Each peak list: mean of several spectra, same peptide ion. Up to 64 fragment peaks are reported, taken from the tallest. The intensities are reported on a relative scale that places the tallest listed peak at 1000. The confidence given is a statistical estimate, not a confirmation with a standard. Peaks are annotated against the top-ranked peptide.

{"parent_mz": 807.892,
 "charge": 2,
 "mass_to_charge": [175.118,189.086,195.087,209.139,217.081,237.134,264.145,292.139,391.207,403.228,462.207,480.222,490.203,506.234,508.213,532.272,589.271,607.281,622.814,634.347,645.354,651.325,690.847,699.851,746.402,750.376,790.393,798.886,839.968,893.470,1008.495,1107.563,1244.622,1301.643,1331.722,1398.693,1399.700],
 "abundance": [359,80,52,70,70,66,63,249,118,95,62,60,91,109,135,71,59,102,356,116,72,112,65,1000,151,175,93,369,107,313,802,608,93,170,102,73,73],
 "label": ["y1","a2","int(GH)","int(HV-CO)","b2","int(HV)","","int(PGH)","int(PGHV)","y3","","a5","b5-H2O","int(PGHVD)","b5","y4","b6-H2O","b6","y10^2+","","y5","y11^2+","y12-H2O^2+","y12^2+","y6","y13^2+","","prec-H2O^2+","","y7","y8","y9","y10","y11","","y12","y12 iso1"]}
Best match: DTPGHVDFTIEVER (almost certain, 99%)
Formula: C70H107N19O25; Calculated mass: 1613.7686 Da; Cleavages seen: 12 of 13; Source protein: Elongation factor G (fusA, P0A6M8); Location: 88-101; Organism: Escherichia coli; Order not fixed by the main ion series: V12-E13

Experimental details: Organism: Escherichia coli. These are HCD spectra.